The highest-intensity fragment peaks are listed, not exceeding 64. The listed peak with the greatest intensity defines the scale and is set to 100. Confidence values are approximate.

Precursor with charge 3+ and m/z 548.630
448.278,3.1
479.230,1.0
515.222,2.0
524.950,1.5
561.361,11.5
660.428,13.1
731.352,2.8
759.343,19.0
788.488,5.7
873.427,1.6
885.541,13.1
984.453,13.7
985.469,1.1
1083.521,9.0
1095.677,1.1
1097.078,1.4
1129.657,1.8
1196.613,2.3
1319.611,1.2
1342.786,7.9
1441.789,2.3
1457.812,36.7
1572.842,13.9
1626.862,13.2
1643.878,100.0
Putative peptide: ADDGRPFPQVIK[hydroxyisobutyryl]SK (confidence 0.90)
Modifications: hydroxyisobutyrylation on K12; Elemental formula: C73H118N20O23; Monoisotopic mass: 1642.8679 Da; Cleavages seen: 9 of 13; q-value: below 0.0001; Neutral mass: 1642.868 Da; Order not fixed by the main ion series: G4-R5, P6-F7, K12-K14
Assignments: 1643.878 p; 1457.812 y12; 759.343 b7; 1572.842 y13; 984.453 b9; 660.428 y5; 885.541 y7; 561.361 y4; 1083.521 b10; 1342.786 y11; 788.488 y6; 448.278 y3; 731.352 a7; 1196.613 b11; 515.222 b5; 1129.657 y9; 524.950 y13^3

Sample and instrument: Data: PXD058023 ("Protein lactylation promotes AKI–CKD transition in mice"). Sample origin: Mus musculus. Sample conditions: material: kidney. Peptides were generated by digestion with trypsin. The experiment used timsTOF Pro as its mass spectrometer. Fragment m/z values are singly charged equivalents where a charge could be assigned, and as recorded otherwise.